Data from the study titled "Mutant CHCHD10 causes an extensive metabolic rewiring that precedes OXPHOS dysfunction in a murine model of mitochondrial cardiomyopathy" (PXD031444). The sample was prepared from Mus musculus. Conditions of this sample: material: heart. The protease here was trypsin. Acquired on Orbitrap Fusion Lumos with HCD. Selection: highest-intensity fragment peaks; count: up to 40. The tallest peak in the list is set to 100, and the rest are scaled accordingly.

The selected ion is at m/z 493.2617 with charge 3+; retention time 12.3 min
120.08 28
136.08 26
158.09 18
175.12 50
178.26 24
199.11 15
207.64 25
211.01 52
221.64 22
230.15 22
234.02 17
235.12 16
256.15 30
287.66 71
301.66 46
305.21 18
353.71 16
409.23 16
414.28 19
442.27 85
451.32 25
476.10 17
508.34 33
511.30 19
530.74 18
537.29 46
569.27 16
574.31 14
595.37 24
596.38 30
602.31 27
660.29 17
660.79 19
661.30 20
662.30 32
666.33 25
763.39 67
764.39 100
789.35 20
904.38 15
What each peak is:
y1: 175.12
y3: 409.23
y5: 537.29
y6: 666.33
y7: 763.39
b1: 442.27
b1(2+): 221.64
b2: 602.31
b2(2+): 301.66
y1-NH3: 158.09
a1: 414.28
a2: 574.31
intact tag: 305.21
Proposed peptides: {"(tmtpro)-HC(cam)LPEGAPHR": 0.99}
Chemical formula: C57[13C]7H101N19[15N]2O17S | Precursor error: +3.5 ppm | Explained intensity: 38% | Bonds covered: 7 of 9 | Measured neutral mass: 1476.763 Da | Stretches of unproven order: G6-A7, P8-H9